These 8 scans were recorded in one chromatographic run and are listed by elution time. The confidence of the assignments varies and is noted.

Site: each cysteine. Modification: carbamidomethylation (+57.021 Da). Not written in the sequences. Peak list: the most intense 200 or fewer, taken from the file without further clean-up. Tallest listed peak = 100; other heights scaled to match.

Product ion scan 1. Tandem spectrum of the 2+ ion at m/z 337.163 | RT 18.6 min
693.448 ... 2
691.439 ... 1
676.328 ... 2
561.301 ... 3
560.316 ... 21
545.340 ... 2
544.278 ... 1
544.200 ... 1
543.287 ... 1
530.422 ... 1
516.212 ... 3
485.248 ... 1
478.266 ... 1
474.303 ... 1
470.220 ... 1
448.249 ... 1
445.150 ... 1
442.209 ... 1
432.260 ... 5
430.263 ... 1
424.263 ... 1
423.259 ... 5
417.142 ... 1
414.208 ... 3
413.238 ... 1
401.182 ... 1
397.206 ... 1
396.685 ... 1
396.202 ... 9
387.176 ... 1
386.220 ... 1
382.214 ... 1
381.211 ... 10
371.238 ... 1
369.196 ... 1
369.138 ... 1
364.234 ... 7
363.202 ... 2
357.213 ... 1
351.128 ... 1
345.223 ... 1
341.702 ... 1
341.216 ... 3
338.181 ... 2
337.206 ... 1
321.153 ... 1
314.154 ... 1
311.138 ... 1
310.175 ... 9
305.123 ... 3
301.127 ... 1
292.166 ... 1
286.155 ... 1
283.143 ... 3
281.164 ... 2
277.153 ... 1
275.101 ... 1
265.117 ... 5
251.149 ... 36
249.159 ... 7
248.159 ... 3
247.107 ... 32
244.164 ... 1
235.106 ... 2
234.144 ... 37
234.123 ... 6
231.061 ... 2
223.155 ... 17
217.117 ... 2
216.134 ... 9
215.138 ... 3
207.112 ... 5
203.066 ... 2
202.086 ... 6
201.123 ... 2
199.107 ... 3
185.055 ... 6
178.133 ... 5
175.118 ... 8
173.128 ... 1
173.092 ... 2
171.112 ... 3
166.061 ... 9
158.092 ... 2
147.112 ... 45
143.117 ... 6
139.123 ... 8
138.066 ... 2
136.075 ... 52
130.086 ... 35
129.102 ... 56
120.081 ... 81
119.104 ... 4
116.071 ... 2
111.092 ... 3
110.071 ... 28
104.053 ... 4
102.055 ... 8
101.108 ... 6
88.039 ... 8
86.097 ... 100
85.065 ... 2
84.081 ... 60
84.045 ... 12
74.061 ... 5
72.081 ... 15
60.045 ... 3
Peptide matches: no reliable match
Observed mass: 672.311 Da

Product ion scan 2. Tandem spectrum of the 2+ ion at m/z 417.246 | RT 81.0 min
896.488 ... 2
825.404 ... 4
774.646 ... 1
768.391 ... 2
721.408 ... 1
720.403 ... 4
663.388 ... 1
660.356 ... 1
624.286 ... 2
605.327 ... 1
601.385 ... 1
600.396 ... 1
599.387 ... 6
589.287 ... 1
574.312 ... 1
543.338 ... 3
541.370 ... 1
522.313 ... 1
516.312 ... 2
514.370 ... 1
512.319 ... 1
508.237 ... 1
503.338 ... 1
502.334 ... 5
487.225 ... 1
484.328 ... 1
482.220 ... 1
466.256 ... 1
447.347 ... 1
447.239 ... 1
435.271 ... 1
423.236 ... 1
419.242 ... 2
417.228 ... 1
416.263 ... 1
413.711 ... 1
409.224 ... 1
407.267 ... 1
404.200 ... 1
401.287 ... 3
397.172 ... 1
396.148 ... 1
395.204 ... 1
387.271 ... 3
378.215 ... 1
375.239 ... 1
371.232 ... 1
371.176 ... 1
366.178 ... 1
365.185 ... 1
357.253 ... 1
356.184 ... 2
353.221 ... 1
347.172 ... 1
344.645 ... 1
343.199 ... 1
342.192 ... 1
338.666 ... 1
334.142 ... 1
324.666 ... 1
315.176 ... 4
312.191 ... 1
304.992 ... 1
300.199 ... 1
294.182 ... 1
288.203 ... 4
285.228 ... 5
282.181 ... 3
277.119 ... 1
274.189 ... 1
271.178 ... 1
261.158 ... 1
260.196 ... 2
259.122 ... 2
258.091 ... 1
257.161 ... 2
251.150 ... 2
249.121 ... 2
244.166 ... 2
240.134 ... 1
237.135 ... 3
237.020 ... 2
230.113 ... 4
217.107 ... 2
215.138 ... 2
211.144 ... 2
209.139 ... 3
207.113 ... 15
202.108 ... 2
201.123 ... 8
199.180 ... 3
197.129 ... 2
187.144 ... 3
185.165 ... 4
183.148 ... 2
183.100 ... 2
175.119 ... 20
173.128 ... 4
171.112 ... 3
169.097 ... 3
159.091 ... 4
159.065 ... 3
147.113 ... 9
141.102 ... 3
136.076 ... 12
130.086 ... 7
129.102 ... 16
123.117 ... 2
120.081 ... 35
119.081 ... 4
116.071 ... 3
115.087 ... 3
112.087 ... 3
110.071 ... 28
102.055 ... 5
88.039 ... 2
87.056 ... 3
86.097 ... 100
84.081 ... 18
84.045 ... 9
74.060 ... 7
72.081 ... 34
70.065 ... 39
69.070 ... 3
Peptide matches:
#1 LGFEIVR [90%]
Calculated monoisotopic mass: 832.4807 Da
Bonds covered: 6 of 6
Taxon: Schistosoma mansoni
Observed mass: 832.477 Da
What each peak is: imm. L/I = 86.097, imm. F = 120.081, imm. V = 72.081, y1 = 175.119, imm. E-H2O = 84.045, imm. E = 102.055, y6 = 720.403, y3 = 387.271, b2 = 171.112, imm. R-NH3 = 112.087, y4 = 516.312, y2-NH3 = 257.161, internal GFE = 334.142, y2 = 274.189, y6 iso1 = 721.408

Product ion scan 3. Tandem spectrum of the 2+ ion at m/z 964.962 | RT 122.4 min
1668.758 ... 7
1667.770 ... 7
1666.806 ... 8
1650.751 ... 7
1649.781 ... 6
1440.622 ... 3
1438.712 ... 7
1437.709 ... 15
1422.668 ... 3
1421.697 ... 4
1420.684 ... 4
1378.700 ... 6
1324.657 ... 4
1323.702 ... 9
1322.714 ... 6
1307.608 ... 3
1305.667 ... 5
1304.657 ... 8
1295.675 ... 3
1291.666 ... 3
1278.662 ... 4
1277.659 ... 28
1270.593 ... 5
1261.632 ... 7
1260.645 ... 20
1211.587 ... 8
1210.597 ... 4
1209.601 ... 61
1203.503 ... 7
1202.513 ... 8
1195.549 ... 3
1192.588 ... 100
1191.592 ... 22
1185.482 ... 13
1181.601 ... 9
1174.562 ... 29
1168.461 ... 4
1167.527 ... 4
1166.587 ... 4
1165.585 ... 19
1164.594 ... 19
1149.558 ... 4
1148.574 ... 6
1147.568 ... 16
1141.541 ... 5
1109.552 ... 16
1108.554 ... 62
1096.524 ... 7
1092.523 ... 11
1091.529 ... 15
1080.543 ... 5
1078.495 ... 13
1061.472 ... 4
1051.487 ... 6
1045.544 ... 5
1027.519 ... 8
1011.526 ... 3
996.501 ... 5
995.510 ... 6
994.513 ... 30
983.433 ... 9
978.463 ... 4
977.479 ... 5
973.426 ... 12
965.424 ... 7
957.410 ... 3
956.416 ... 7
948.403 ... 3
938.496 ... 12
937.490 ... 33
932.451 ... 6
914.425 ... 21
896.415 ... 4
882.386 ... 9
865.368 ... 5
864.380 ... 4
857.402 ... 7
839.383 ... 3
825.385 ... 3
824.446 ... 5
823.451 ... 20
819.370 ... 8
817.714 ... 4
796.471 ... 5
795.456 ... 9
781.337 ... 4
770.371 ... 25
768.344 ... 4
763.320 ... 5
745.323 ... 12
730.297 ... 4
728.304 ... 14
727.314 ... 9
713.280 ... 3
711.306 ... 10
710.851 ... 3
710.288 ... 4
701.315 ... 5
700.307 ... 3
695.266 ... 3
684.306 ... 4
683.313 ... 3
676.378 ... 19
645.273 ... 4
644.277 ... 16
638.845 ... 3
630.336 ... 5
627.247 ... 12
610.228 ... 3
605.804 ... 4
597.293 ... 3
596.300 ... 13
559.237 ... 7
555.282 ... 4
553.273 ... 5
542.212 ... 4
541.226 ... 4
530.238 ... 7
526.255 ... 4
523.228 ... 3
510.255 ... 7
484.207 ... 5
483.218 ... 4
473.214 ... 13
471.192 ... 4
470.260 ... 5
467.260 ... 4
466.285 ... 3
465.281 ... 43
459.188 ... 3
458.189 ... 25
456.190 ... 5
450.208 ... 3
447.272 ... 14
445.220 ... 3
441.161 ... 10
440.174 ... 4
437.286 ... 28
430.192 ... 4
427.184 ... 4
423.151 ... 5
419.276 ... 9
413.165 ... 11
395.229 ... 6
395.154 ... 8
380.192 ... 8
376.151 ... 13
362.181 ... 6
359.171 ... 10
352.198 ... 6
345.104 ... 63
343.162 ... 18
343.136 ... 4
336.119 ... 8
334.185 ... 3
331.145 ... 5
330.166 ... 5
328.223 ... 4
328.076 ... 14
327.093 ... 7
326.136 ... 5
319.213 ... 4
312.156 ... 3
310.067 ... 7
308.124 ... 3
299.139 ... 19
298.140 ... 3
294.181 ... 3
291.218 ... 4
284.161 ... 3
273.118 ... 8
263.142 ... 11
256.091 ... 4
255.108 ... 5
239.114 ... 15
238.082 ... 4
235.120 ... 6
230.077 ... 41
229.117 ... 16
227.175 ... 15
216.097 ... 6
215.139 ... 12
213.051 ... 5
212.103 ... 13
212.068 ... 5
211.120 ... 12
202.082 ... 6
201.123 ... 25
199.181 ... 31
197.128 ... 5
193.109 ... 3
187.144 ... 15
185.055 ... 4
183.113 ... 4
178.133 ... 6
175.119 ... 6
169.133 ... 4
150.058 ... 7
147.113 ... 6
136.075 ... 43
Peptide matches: no peptide assigned
Observed mass: 1927.909 Da

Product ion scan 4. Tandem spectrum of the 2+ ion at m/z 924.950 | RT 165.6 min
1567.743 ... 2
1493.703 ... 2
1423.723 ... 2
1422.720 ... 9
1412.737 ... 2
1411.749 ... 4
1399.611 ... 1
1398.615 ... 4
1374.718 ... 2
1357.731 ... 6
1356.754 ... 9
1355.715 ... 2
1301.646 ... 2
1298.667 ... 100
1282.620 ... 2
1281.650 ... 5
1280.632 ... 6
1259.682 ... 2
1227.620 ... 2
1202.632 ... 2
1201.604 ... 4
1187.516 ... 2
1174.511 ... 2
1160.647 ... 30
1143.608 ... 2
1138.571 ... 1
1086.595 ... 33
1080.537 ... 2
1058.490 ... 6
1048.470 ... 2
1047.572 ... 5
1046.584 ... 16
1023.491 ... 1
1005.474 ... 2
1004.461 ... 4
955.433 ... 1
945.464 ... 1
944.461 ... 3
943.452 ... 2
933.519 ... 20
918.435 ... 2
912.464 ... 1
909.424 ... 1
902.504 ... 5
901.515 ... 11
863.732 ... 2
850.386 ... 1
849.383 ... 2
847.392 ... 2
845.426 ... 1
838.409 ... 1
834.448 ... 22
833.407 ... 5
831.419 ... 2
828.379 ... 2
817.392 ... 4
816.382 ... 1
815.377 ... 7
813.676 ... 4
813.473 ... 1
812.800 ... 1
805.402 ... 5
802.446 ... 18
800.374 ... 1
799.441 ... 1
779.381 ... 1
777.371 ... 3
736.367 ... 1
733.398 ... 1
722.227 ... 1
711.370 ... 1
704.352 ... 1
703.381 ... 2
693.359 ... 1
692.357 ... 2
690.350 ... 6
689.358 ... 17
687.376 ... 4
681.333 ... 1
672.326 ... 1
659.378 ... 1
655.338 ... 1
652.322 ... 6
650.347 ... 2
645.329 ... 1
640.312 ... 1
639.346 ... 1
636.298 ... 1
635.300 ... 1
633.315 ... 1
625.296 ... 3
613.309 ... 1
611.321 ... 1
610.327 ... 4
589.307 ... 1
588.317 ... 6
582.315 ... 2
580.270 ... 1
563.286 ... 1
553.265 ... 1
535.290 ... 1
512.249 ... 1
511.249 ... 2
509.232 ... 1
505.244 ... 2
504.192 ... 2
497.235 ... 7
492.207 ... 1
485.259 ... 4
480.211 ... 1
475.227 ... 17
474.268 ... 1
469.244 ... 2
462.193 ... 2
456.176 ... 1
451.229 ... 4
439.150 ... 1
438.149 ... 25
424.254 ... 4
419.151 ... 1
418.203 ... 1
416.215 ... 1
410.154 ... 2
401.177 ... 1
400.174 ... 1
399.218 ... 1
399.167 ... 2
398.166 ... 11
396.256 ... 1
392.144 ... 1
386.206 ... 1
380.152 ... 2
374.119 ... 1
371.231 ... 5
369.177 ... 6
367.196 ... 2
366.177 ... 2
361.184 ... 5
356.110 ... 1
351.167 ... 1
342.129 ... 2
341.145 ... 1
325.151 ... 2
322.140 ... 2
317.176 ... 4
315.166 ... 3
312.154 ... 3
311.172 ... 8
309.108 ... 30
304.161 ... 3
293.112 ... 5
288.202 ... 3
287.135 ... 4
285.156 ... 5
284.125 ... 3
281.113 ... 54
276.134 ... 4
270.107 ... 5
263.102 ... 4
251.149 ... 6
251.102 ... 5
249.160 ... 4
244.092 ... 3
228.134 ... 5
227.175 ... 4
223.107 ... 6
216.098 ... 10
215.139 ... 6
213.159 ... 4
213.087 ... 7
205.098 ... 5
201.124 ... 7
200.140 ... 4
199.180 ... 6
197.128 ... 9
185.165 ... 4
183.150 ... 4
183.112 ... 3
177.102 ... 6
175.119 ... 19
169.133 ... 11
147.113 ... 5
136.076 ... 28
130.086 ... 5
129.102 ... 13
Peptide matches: none found
Observed mass: 1847.885 Da

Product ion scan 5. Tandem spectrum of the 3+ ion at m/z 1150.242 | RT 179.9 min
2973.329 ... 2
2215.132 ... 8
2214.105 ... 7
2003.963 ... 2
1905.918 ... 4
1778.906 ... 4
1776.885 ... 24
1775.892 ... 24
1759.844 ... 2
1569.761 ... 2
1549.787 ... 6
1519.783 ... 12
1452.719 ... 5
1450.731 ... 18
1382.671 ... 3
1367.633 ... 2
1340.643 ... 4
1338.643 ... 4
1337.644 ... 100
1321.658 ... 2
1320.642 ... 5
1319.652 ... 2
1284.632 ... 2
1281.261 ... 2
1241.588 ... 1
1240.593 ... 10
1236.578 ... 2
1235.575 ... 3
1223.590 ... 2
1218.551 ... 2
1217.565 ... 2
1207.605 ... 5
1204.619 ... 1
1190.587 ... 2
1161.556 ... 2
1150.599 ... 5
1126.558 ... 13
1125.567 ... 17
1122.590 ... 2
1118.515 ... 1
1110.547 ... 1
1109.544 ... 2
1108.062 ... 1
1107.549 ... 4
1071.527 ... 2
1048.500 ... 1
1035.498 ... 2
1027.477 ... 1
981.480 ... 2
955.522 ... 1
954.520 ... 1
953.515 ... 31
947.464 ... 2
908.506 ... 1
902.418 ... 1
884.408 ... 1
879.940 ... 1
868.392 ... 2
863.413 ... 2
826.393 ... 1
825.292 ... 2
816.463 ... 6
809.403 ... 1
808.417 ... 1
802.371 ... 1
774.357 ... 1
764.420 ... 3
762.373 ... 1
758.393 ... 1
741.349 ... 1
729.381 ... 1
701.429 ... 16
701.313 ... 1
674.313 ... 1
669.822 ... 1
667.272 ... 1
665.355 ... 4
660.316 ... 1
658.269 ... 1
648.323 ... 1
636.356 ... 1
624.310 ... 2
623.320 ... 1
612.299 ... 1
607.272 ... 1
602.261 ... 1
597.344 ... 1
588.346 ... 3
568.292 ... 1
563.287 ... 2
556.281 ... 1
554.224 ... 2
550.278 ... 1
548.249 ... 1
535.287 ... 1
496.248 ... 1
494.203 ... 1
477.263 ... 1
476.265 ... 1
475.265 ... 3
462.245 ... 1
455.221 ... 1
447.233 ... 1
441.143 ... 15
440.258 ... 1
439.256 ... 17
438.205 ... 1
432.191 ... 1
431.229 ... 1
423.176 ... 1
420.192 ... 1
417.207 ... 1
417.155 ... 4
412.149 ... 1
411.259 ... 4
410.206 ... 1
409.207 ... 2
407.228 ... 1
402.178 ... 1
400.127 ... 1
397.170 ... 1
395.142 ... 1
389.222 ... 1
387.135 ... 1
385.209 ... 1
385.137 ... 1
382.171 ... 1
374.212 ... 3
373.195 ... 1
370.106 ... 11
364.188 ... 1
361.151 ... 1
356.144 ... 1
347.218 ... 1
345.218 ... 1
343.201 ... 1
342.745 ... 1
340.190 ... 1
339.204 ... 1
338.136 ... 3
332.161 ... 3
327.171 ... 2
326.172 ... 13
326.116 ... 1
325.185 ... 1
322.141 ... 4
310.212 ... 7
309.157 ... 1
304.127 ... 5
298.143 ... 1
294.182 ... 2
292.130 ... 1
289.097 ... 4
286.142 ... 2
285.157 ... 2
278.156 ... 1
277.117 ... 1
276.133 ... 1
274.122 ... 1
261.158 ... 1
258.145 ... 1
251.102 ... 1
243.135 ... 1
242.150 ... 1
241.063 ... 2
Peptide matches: no reliable match
Observed mass: 3447.704 Da

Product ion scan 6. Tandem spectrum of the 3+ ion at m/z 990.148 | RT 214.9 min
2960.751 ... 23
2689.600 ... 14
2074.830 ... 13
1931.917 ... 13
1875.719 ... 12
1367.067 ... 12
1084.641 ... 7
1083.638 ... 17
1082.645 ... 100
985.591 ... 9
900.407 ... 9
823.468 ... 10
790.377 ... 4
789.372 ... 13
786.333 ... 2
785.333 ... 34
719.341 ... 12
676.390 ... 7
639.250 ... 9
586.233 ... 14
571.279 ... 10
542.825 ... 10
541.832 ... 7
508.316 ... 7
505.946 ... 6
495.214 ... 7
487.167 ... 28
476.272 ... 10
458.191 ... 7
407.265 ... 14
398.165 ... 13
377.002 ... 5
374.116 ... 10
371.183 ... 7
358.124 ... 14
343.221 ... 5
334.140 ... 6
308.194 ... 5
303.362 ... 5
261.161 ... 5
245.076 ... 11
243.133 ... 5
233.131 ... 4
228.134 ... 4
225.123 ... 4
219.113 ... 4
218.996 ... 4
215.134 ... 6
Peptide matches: no peptide assigned
Observed mass: 2967.422 Da
Seems to contain ions of: AFADALEAIPMALAENSGLPPIVTVSELK [z=3] - b2 = 219.113, y4 = 476.272, y6 = 676.390, b8 = 789.372, y9 = 985.591, y10 = 1082.645

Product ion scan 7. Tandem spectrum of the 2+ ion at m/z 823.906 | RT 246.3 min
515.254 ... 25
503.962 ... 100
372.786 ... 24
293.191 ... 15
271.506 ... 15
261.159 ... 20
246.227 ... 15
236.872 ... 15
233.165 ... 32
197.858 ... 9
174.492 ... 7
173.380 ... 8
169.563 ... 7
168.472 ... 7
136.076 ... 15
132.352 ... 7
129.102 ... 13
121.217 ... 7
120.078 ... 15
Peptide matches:
#1 FLDVSYDNAVVYNK [25%]
Observed mass: 1645.797 Da
What each peak is: a2 = 233.165, b2 = 261.159, imm. Y = 136.076, imm. F = 120.078, y1-H2O = 129.102

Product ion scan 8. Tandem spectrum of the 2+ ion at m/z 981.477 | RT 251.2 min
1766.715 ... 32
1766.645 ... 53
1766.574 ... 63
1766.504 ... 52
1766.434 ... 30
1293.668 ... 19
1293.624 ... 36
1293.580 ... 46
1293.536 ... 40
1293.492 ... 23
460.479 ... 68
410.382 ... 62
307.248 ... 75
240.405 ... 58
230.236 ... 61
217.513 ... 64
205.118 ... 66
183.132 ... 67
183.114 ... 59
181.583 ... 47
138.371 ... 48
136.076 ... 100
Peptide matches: unidentified
Observed mass: 1960.939 Da

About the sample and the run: Species: Schistosoma mansoni. Sample details: material: male head; time: adult, 45 days after mouse infection; sex: male. Proteins were proteolysed with trypsin.